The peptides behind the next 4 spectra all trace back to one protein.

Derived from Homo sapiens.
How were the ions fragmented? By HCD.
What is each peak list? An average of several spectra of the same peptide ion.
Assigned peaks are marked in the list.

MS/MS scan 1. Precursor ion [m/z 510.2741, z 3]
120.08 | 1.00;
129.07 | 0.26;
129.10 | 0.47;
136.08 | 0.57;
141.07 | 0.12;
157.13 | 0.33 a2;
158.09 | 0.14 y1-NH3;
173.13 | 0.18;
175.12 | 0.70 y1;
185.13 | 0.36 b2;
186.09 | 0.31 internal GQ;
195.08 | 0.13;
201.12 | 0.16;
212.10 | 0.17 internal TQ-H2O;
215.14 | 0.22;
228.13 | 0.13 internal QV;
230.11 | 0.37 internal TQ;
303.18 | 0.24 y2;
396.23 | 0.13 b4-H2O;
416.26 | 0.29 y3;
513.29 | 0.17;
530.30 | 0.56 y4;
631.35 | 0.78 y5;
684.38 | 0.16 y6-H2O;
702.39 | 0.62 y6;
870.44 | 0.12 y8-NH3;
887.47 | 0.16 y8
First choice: LATQVEGQATNLQR
How sure: very high, 99%

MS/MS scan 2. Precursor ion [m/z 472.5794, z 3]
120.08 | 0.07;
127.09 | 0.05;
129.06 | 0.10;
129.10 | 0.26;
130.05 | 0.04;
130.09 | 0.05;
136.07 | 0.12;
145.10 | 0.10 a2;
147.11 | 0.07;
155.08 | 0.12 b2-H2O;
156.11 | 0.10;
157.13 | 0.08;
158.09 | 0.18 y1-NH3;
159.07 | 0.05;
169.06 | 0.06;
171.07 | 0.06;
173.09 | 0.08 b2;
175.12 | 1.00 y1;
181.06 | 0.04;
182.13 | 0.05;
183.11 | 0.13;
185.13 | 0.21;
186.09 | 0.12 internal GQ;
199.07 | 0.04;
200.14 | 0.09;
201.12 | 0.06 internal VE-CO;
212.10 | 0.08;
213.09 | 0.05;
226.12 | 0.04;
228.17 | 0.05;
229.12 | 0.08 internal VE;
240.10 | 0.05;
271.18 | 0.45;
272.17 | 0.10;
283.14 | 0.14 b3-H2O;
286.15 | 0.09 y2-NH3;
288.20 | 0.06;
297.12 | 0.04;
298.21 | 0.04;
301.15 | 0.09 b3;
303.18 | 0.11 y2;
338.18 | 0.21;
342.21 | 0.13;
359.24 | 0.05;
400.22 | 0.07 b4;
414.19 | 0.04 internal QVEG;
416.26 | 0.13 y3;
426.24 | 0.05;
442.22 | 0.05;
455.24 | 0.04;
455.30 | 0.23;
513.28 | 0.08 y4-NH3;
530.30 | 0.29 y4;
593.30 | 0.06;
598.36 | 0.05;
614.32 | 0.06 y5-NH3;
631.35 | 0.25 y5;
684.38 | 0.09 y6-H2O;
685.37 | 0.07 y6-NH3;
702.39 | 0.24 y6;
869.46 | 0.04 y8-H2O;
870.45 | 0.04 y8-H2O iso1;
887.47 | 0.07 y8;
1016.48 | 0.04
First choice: ATQVEGQATNLQR
How sure: very high, 99%

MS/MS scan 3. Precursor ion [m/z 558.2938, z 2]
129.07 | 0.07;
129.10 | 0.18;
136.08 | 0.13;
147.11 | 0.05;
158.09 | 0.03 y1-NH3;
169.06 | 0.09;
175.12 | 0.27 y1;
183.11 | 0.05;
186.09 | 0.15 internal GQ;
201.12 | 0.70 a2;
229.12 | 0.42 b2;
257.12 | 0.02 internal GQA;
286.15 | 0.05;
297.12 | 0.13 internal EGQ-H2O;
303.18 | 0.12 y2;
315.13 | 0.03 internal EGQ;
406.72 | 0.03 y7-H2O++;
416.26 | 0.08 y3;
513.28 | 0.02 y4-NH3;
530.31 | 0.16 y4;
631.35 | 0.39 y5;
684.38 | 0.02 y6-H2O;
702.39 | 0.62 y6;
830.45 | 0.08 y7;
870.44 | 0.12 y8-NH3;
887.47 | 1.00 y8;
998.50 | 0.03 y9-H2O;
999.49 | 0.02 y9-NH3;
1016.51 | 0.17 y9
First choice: VEGQATNLQR
How sure: very high, 99%

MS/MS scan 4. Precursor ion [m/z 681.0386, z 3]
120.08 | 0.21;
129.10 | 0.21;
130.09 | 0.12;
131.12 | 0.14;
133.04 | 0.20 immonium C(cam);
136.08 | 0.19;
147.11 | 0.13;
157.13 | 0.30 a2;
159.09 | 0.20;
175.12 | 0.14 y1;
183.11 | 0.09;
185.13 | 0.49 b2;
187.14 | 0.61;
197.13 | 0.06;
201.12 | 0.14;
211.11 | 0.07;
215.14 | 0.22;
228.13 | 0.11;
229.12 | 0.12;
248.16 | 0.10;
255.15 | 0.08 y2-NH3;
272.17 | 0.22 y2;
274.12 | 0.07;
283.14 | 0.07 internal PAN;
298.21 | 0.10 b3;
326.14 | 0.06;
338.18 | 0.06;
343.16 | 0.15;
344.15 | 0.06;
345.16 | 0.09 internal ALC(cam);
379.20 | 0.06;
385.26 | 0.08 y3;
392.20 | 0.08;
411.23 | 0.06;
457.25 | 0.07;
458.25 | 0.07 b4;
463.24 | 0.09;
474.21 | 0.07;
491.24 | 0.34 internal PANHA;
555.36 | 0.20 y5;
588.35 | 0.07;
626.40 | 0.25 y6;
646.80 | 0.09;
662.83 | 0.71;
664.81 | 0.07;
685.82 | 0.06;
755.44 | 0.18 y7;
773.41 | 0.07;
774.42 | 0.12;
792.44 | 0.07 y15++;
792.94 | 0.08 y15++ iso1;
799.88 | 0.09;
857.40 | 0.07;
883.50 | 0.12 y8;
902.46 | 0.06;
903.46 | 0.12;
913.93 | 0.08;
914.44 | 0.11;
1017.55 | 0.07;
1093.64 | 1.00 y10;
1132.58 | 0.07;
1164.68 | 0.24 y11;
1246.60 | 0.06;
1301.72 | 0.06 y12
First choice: LALC(cam)PANHAPLQEAAVIPR
How sure: very high, 99%

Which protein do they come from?
Junction plakoglobin (JUP, P14923).

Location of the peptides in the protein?
LATQVEGQATNLQR (102-115), ATQVEGQATNLQR (103-115), VEGQATNLQR (106-115), LALCPANHAPLQEAAVIPR (508-526).

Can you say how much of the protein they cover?
The sequence coverage is 33 of 745 residues, equal to 4%.